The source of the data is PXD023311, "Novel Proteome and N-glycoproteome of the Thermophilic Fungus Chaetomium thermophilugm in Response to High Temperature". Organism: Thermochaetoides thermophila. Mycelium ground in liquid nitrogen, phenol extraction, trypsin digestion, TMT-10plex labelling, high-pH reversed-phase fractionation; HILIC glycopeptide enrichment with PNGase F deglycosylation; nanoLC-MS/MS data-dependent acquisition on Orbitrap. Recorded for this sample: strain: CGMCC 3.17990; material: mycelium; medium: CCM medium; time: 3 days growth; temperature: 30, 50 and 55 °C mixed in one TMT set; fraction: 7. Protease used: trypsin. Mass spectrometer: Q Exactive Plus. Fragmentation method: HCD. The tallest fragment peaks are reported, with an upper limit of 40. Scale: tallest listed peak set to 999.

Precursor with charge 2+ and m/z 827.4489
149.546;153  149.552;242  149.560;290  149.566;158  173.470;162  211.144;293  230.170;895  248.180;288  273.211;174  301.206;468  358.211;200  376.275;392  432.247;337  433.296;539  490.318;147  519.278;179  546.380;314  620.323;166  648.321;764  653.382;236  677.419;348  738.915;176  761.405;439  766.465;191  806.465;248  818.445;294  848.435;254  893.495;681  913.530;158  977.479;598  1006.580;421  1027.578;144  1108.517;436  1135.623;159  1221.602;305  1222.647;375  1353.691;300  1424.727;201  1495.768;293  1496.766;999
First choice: [TMT6plex]-AMSEISEMLGK[TMT6plex] (secure, 99%)
Precursor error: -3.1 ppm
Explained intensity: 68%
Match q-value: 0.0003
Organism: Chaetomium thermophilum
Measured neutral mass: 1652.883 Da
Order not shown by the fragments: none
Fragment ions: 230.170 [whole tag]; 648.321 [b4+]; 893.495 [y6+]; 977.479 [b7+]; 433.296 [y2+]; 301.206 [b1+]; 761.405 [b5+]; 1108.517 [b8+]; 1006.580 [y7+]; 376.275 [y1+]; 1222.647 [y9+]; 677.419 [y4+]; 432.247 [b2+]; 546.380 [y3+]; 1221.602 [b9+]; 1353.691 [y10+]; 818.445 [parent-H2O++]; 848.435 [b6+]; 806.465 [y5+]; 519.278 [b3+]; 273.211 [a1+]; 620.323 [a4+]; 1135.623 [y8+]